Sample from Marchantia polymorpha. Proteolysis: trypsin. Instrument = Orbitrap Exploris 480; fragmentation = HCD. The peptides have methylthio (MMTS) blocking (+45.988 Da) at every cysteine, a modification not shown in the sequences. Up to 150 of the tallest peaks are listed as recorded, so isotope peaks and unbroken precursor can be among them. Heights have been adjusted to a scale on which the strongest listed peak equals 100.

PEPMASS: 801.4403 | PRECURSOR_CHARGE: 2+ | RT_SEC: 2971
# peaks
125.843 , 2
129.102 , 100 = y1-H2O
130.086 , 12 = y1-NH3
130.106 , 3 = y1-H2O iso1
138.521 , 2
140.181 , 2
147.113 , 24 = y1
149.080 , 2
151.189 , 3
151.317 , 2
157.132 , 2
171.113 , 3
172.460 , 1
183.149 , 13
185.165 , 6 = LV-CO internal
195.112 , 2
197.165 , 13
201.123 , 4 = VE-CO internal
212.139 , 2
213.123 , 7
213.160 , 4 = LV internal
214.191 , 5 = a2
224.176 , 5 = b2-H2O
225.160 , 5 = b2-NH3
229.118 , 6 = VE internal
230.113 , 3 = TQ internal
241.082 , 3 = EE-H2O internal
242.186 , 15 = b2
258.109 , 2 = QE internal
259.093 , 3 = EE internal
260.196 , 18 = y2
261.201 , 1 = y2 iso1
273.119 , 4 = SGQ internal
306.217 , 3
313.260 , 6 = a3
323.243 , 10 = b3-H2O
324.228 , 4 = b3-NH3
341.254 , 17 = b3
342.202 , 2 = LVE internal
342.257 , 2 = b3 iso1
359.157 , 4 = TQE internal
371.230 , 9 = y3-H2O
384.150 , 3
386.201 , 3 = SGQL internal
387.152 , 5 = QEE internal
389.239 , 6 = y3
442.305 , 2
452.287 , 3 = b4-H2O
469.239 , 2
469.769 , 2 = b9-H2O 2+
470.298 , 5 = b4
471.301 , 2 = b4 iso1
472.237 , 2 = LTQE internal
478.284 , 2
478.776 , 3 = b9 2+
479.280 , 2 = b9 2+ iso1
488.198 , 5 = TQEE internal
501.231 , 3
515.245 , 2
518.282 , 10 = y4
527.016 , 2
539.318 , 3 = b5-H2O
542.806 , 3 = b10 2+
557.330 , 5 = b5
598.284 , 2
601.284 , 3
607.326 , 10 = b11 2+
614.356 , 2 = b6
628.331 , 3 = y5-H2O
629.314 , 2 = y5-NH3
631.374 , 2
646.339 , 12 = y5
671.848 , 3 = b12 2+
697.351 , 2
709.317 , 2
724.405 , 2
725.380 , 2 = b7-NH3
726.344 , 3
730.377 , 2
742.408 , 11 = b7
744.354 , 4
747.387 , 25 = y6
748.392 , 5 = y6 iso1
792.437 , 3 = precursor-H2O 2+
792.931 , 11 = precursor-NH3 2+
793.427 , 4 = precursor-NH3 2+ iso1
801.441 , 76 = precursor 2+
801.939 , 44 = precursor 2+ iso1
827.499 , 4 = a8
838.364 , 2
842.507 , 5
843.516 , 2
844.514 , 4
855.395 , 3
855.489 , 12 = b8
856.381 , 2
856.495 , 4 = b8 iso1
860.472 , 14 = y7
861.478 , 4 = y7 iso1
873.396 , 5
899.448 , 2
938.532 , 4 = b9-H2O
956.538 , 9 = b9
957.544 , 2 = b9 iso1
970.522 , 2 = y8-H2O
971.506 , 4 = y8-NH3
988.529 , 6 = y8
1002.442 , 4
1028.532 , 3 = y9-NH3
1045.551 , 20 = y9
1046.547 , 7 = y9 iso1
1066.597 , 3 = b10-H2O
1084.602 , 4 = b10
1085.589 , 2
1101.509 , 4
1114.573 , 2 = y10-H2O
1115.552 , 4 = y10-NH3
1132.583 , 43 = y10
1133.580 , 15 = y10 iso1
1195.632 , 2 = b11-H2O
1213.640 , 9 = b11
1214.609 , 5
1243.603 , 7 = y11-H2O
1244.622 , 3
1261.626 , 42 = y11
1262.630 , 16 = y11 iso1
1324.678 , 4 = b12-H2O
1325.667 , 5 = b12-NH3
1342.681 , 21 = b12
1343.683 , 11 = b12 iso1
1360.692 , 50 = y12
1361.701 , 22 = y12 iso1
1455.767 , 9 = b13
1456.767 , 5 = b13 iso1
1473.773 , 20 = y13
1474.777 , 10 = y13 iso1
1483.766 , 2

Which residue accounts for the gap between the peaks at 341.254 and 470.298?
The spacing of 129.044 matches glutamate (E), whose residue mass is 129.043.

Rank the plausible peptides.
- KLVESGQLTQEEIK, probability 99%

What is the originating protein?
2-oxoglutarate dehydrogenase, mitochondrial (AXG93_4188s1010, A0A176WDE6), residues 551 to 564.

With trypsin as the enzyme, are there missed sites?
Total missed: 1 (after K1).

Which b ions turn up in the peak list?
b2, b3, b4, b5, b6, b7, b8, b9, b10, b11, b12 and b13.